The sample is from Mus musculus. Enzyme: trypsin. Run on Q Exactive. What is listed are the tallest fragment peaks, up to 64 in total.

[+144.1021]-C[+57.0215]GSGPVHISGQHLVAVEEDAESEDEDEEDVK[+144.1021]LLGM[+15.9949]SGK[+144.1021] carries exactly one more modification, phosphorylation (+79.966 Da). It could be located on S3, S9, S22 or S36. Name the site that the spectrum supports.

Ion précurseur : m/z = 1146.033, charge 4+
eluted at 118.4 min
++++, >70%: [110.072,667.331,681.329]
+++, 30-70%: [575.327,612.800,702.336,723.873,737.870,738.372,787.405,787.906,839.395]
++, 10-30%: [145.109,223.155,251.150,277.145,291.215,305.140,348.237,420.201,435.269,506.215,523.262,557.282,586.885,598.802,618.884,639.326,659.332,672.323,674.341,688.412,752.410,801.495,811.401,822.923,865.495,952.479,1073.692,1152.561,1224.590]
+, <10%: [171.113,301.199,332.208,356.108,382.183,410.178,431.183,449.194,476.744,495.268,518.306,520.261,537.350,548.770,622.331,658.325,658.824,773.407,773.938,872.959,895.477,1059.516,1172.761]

Evidence: b11++ at 612.800, b12++ at 681.329 and b13++ at 737.870. Fits S22. Does not fit S9. When tested against y3 at 435.269, y9++ at 618.884 and y5 at 639.326, the placement at S22 holds and the placement at S36 does not. The signal assigned to b12++ at 681.329, b6 at 702.336 and b13++ at 737.870 is compatible with S22 and not with S3. site: S22 | peptide: [+144.1021]-C[+57.0215]GSGPVHISGQHLVAVEEDAES[+79.9663]EDEDEEDVK[+144.1021]LLGM[+15.9949]SGK[+144.1021].

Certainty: 99%
Assigned peaks: 110.072 [imm. H], 145.109 [tag ion], 171.113 [internal VA], 223.155 [internal HI-CO], 251.150 [internal HI], 277.145 [a1], 291.215 [y1], 305.140 [b1], 348.237 [y2], 410.178 [internal SGQH], 420.201 [b7++], 431.183 [b3-H2O], 435.269 [y3], 449.194 [b3], 476.744 [b8++], 506.215 [b4], 518.306 [y4-CH4SO], 520.261 [b9++], 548.770 [b10++], 575.327 [y5-CH4SO], 586.885 [y9-CH4SO++], 612.800 [b11++], 618.884 [y9++], 639.326 [y5], 672.323 [b12-H2O++], 674.341 [a6], 681.329 [b12++], 688.412 [y6-CH4SO], 702.336 [b6], 737.870 [b13++], 738.372 [b13++ isotope], 752.410 [y6], 787.405 [b14++], 787.906 [b14++ isotope], 801.495 [y7-CH4SO], 811.401 [a7], 822.923 [b15++], 839.395 [b7], 865.495 [y7], 952.479 [b8], 1073.692 [y8-CH4SO], 1172.761 [y9-CH4SO], 1224.590 [b11]